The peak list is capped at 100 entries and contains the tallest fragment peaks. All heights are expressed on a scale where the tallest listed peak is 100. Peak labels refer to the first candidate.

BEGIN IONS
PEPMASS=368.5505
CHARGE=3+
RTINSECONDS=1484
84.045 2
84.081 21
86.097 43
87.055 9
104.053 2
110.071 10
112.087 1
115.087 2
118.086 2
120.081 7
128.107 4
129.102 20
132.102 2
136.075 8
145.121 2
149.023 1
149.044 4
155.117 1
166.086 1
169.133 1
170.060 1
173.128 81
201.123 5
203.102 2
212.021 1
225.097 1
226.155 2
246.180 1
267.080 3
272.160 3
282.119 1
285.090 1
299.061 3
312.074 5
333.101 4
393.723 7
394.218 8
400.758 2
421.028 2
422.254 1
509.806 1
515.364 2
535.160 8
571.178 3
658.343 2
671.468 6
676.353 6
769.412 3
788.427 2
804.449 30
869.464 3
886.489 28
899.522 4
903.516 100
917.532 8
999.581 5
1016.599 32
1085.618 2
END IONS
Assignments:
118.086,y1 +V
246.180,y2 +K
515.364,y4 +IR
671.468,y5 +R
400.758,y6^2+ +E
903.516,y7 +C
1016.599,y8 +L
201.123,b2 +SL
886.489,y7-NH3
999.581,y8-NH3
173.128,a2
84.045,imm(E-H2O)
84.081,imm(K-NH3)
86.097,imm(L/I)
112.087,imm(R-NH3)
Peptide: SLCERIRKV (prob. 99%)
Modified residues: none
Molecular formula: C46H86N16O13S
Monoisotopic mass: 1102.6281 Da
Error: +1.4 ppm
Intensity explained: 63%
Precursor neutral mass: 1102.630 Da

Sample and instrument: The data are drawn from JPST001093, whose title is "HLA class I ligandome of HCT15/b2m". The sample comes from Homo sapiens. HLA class I complexes immunoprecipitated from cells with W6/32 antibody; bound peptides eluted and analysed by LC-MS/MS on a Q Exactive. Protease digestion: not performed. Mass spectrometer used: Q Exactive.